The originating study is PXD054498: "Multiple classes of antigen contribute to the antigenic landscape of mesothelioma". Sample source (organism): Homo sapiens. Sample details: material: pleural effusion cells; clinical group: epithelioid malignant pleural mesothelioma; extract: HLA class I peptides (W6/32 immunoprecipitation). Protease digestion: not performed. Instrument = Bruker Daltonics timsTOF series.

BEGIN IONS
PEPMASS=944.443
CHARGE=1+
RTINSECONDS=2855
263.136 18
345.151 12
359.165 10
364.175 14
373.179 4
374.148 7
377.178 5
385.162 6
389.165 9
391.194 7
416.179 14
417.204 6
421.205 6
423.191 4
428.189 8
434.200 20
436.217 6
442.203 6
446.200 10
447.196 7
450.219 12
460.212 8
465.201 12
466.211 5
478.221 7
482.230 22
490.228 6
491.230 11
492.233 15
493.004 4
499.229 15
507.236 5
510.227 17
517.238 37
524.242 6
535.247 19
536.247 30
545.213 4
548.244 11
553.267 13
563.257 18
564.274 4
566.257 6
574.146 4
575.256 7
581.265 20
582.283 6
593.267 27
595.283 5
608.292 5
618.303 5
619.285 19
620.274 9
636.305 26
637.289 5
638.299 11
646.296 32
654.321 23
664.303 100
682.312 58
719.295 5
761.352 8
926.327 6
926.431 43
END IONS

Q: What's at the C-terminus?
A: Phenylalanine [F].

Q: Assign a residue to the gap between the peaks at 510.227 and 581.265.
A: A residue mass of 71.037, that of alanine (A), matches the observed gap of 71.038.

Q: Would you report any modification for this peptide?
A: Modifications to report: none.

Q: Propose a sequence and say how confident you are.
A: {"FGSAFATPF": "almost certain, 99%"}

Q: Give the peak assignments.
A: y2 (263.136), b4-H2O (345.151), int(SAFA) (377.178), int(AFAT) (391.194), y4-H2O (417.204), a5 (482.230), b5 (510.227), a6 (553.267), b6-H2O (563.257), y5-H2O (564.274), b6 (581.265), y5 (582.283), a7 (654.321), b7-H2O (664.303), b7 (682.312), b8-H2O (761.352), precursor-H2O (926.431)

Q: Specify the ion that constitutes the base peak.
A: At m/z 664.303: b7-H2O, corresponding to the first 7 residues (FGSAFAT), charge 1+ after loss of water.

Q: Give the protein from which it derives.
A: Cytochrome c oxidase subunit 7C, mitochondrial (COX7C, P15954), residues 45 to 53.

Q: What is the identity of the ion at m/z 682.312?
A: The identity of the m/z 682.312 peak is b7: the first 7 residues (FGSAFAT), charge 1+.